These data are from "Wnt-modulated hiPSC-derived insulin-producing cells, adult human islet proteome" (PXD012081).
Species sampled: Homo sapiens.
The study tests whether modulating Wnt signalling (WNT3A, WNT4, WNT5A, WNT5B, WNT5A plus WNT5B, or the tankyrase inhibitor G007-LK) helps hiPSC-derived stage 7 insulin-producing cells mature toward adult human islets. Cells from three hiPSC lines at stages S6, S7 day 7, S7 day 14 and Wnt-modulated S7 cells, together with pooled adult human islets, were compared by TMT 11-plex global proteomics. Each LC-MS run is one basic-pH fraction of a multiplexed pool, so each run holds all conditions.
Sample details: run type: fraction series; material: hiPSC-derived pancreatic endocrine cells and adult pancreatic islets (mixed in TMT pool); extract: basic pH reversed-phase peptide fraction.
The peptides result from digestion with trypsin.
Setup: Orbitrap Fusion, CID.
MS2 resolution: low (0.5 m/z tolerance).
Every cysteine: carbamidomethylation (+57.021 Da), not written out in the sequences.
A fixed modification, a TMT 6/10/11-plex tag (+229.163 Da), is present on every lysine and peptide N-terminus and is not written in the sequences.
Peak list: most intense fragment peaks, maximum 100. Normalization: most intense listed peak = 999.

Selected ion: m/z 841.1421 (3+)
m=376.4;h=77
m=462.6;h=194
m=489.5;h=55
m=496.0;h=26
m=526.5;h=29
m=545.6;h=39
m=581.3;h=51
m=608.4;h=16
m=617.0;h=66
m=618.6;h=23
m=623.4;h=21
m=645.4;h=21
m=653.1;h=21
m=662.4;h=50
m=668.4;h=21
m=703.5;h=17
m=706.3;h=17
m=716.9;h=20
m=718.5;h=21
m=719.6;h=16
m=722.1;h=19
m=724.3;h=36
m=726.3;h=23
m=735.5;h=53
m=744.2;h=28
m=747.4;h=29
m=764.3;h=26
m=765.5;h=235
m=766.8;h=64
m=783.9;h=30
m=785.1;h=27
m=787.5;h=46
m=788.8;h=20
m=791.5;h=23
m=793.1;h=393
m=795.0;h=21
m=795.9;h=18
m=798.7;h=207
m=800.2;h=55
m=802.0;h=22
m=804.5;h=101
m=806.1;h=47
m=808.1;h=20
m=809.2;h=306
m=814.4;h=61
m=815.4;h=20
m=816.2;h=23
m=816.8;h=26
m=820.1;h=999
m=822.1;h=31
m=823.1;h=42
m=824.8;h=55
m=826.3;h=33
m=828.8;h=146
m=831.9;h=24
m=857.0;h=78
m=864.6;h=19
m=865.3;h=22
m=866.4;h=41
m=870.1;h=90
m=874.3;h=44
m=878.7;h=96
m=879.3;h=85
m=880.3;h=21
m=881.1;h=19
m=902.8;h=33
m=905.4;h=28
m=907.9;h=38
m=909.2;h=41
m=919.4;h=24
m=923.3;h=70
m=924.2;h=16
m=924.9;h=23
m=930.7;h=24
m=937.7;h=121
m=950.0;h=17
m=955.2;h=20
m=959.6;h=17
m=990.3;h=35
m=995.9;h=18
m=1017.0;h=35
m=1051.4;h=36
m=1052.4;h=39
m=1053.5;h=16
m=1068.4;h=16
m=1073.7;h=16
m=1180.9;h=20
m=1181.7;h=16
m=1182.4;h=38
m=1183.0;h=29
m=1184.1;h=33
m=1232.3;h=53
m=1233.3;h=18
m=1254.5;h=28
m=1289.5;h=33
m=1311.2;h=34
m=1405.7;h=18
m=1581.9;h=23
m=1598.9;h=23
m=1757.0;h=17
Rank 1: VIRPLDQPSSFDATP[+15.9949]YIK
Estimated probability: 0.65
Lower-ranked matches: none
What each peak is:
376.4: y1
462.6: b6++
489.5: y2
618.6: b9++
735.5: b11++
765.5: y4
793.1: b12++
800.2: y12++
828.8: b13++
870.1: b14-H2O++
878.7: b14++
937.7: y6
1598.9: y12
1757.0: b14